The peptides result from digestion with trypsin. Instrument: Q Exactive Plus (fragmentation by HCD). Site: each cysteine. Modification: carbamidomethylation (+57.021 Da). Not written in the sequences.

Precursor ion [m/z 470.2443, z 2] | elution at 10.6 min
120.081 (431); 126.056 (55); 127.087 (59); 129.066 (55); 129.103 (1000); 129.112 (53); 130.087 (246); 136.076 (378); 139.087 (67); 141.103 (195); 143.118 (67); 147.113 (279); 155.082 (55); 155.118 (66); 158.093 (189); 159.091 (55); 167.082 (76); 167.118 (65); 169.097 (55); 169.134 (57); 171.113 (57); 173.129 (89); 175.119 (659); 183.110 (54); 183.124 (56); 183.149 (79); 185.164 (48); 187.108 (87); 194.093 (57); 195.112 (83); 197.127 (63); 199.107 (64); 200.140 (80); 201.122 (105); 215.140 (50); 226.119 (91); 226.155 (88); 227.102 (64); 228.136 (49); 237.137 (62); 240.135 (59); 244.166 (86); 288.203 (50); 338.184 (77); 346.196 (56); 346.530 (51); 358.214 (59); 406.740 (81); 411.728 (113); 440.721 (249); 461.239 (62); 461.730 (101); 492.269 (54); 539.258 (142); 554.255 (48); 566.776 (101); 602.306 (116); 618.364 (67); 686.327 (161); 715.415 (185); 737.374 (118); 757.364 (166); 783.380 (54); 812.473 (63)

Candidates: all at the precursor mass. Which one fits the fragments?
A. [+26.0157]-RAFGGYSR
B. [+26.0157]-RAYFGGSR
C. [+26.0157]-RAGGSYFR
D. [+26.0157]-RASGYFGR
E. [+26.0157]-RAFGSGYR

[+26.0157]-RAFGSGYR (E). Match counts for b and y ions: 5 for A, 4 for B, 4 for C, 4 for D and 7 for E.

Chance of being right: 0.85
Ions assigned: y1+ = 175.119, immonium F = 120.081, immonium Y = 136.076, y1-NH3+ = 158.093, y7+ = 757.364, y6+ = 686.327, y5+ = 539.258, b6+ = 602.306, precursor-NH3++ = 461.730, y2+ = 338.184, precursor-H2O++ = 461.239, b2-NH3+ = 237.137, b1+ = 183.124